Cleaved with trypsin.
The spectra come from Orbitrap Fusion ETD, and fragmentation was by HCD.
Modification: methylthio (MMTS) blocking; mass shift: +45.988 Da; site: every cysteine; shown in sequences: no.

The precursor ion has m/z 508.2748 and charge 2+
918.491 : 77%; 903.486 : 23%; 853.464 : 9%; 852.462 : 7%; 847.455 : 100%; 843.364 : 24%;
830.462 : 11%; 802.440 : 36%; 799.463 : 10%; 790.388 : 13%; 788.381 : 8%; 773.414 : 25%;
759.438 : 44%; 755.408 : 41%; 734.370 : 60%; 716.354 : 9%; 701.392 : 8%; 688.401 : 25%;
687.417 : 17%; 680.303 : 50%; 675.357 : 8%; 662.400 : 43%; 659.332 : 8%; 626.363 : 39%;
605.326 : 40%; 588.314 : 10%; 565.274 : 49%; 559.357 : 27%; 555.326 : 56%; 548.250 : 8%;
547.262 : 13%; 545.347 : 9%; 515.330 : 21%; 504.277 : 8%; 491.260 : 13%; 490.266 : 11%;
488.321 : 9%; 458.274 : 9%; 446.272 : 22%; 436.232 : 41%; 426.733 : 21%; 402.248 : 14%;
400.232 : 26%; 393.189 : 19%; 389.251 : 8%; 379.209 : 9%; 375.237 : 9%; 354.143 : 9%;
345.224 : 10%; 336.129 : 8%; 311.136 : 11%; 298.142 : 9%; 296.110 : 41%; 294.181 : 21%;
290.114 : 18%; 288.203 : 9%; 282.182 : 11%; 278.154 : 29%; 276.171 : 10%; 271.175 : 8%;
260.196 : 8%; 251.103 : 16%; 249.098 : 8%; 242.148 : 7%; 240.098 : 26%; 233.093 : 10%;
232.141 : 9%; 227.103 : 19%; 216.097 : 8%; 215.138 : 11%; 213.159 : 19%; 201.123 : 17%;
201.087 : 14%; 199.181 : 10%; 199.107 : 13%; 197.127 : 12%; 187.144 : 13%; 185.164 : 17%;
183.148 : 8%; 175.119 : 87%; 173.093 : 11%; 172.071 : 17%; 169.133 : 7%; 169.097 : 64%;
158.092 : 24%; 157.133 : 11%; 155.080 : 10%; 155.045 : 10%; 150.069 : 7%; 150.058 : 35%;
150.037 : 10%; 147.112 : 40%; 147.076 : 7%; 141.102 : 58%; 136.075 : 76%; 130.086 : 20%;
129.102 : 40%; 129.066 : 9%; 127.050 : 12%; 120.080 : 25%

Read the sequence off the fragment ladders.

The precursor at m/z 508.2748, charge 2+, has a neutral mass of 1014.535 Da.

y series from the C-terminal end, starting value H2O + H+ (19.018):
y1 175.119: +156.101 = R
y2 288.203: +113.084 = L/I
y3 375.237: +87.034 = S
y4 504.277: +129.040 = E
y5 605.326: +101.049 = T
y6 734.370: +129.044 = E
y7 847.455: +113.085 = L/I
y8 918.491: +71.036 = A
Difference between MH+ and the last y ion: 97.05 = P

The b ions, taken from the N-terminus, build up from a proton (1.007):
b2 169.097: +168.090 = possibly A + P (order not shown)
b3 282.182: +113.085 = L/I

PALETESLR, calculated mass 1014.535 Da, is the peptide that was matched. These steps cannot tell L from I.

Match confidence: 99%
Identified fragments: 175.119 = y1; 288.203 = y2; 375.237 = y3; 504.277 = y4; 605.326 = y5; 734.370 = y6; 847.455 = y7; 918.491 = y8; 169.097 = b2; 282.182 = b3; 158.092 = y1-NH3; 271.175 = y2-NH3; 716.354 = y6-H2O; 141.102 = a2